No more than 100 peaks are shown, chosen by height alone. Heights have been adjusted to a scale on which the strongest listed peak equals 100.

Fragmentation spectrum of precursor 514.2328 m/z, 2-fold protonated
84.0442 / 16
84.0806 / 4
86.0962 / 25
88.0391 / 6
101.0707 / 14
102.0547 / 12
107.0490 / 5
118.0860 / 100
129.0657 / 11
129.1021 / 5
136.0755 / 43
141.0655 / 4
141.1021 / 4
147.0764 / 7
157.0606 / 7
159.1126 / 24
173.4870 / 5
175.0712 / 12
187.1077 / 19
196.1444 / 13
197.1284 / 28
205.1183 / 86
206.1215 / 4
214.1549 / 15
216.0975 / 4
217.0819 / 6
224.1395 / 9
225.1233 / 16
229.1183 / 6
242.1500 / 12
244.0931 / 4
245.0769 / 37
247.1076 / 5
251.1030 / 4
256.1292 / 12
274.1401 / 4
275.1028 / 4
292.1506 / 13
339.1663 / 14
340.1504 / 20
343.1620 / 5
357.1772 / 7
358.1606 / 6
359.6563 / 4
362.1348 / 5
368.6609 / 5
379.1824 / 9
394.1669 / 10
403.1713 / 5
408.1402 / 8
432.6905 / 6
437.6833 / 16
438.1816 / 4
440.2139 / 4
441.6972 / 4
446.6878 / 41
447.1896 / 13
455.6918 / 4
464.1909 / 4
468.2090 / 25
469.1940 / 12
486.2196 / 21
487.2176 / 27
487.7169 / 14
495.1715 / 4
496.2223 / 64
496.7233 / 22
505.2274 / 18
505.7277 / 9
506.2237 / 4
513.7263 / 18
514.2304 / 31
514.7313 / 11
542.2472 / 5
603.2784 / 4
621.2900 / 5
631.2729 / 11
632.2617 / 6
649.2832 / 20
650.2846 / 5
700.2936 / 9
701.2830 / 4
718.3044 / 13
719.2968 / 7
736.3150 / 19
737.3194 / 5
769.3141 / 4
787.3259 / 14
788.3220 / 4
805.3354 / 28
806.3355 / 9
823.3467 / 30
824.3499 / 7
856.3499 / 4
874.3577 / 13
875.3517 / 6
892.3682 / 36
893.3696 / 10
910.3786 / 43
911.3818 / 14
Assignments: 118.0860 is y1 +V; 205.1183 is y2 +S; 292.1506 is y3 +S; 379.1824 is y4 +S; 542.2472 is y5 +Y; 242.1500 is b2 +QL; 357.1772 is b3 +D; 486.2196 is b4 +E; 649.2832 is b5 +Y; 736.3150 is b6 +S; 823.3467 is b7 +S; 910.3786 is b8 +S; 187.1077 is y2-H2O; 274.1401 is y3-H2O; 224.1395 is b2-H2O; 225.1233 is b2-NH3; 339.1663 is b3-H2O; 340.1504 is b3-NH3; 468.2090 is b4-H2O; 469.1940 is b4-NH3; 631.2729 is b5-H2O; 632.2617 is b5-NH3; 718.3044 is b6-H2O; 805.3354 is b7-H2O; 892.3682 is b8-H2O; 101.0707 is a1; 214.1549 is a2; 621.2900 is a5; 505.2274 is precursor-H2O^2; 514.2304 is precursor^2; 147.0764 is internal SS-CO; 157.0606 is internal SS-H2O; 175.0712 is internal SS; 217.0819 is internal DE-CO; 229.1183 is internal LD; 245.0769 is internal DE; 251.1030 is internal YS; 358.1606 is internal LDE; 408.1402 is internal DEY; 495.1715 is internal DEYS; 84.0442 is immonium E-H2O; 86.0962 is immonium L/I; 88.0391 is immonium D; 102.0547 is immonium E; 136.0755 is immonium Y; 206.1215 is y2 iso1; 505.7277 is precursor-H2O^2 iso1; 514.7313 is precursor^2 iso1; 650.2846 is b5 iso1; 737.3194 is b6 iso1; 806.3355 is b7-H2O iso1; 824.3499 is b7 iso1; 893.3696 is b8-H2O iso1; 911.3818 is b8 iso1
Shortlist:
1) QLDEYSSSV [confident, 99%]
PTMs: none
Formula: C43H66N10O19
Calculated mass: 1026.4506 Da
Bond coverage: 7 of 8
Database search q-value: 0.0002
Measured neutral mass: 1026.451 Da
Residues whose order the peaks leave open: Q1-L2

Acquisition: Organism(s): Homo sapiens. Sample details: run type: fraction series; strain: SK-N-MC expressing HLA-A*02:01; material: cells; health: Ewing sarcoma; treatment: interferon gamma; dose: 100 IU/mL; time: 24 h; extract: HLA class I peptides (bb7.2 immunoprecipitation); fraction: 2. No protease was used to prepare these peptides. Fragmentation was carried out by HCD, with Orbitrap Fusion as the instrument.